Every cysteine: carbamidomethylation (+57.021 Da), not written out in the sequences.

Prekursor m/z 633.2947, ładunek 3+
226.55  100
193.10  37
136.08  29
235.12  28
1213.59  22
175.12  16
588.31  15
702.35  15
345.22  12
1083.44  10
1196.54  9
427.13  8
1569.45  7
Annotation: y1 at 175.12; y3 at 345.22; y6 at 588.31; y7 at 702.35; y12 at 1213.59; b10 at 1083.44; b11 at 1196.54; a2 at 193.10; int. PH at 235.12; imm(Y) at 136.08
Proposed sequence: GYTEPHPADDLNGADVAR
Reliability: probable
Chemical formula: C80H120N24O30
Calculated mass: 1896.8602 Da
Precursor mass error: +1.1 ppm
Share of listed intensity explained: 63%
Bond coverage: 6 of 17
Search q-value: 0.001
Order not fixed by the main ion series: G1-H6, P7-D10, G13-D15, V16-A17

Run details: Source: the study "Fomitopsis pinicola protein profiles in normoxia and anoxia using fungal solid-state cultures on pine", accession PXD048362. Species sampled: Fomitopsis pinicola. Protease for the digest: trypsin. The mass spectrometer used for acquisition was Orbitrap Exploris 480.